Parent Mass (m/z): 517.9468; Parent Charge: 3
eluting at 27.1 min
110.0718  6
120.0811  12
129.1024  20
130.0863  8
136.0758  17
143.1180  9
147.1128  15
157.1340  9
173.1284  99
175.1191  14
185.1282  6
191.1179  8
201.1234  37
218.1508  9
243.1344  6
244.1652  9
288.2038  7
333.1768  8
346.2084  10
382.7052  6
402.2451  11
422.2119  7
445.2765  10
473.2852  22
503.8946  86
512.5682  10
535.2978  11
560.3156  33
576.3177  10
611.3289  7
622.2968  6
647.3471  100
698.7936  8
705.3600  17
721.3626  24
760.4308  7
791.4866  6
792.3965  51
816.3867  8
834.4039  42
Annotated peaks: 647.3471 [y6]; 792.3965 [b8]; 560.3156 [y5]; 721.3626 [b7]; 473.2852 [y4]; 175.1191 [y1]; 535.2978 [b5]; 402.2451 [y3]; 143.1180 [a2]; 288.2038 [y2]; 422.2119 [b4]; 760.4308 [y7]; 110.0718 [immonium H]
Candidate peptides:
1) AVNHLGEAISSANIR, 0.99
Modifications: none | Share of listed intensity explained: 38% | Backbone bonds with an ion: 10 of 14 | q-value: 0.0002 | From protein: Titin (PSYICH_LOCUS13344, A0A9P0D1M7) | Position in protein: 807-821 | Order not fixed by the main ion series: A1-H4, G6-E7

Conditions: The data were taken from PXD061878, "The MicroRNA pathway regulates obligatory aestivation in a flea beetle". The sample under study is from Psylliodes chrysocephalus. Conditions of this sample: material: whole body, adult females (pool of 4). The proteins had been digested by trypsin. Note that the data were acquired on Q Exactive with HCD fragmentation.